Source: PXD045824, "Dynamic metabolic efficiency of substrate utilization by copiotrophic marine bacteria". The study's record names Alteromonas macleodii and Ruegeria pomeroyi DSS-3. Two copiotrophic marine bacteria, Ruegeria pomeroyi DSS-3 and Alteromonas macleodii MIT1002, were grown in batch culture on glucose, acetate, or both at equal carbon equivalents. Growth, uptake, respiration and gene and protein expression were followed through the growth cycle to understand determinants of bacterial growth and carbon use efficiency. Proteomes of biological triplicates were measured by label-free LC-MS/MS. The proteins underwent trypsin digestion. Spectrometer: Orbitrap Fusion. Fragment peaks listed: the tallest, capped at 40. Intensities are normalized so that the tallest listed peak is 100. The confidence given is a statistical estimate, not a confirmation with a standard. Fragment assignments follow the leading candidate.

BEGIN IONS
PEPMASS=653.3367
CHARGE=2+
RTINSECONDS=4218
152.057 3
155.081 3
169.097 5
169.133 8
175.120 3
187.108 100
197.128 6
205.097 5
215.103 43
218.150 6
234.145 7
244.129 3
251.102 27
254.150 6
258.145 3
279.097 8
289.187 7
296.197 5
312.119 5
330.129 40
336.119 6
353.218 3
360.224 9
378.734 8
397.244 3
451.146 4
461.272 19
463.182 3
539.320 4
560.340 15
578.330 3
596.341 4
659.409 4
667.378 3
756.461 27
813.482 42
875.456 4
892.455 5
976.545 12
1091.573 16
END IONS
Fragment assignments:
y2 +AK: 218.150
y3 +A: 289.187
y4 +A: 360.224
y5 +T: 461.272
y6 +V: 560.340
y7 +V: 659.409
y8 +P: 756.461
y8++: 378.734
y9 +G: 813.482
y10 +Y: 976.545
y11 +D: 1091.573
b2 +DV: 215.103
b3 +D: 330.129
b3-H2O: 312.119
a2: 187.108
int(GP): 155.081
int(PV-CO): 169.133
int(PV): 197.128
int(TAA): 244.129
int(DY-CO): 251.102
int(GPV): 254.150
int(DY): 279.097
int(PVV): 296.197
int(DYG): 336.119
int(GPVV): 353.218
int(PVVT): 397.244
int(PVVTAA): 539.320
Peptide call: DVDYGPVVTAAAK
Confidence in the match: very strong, 99%
PTMs: none; Elemental formula: C58H92N14O20; Share of listed intensity explained: 89%; Bonds covered: 10 of 12; Protein match: methylmalonate-semialdehyde dehydrogenase (CoA acylating) (mmsA, Q5LRC6); Location: 319-331; Taxon: Ruegeria pomeroyi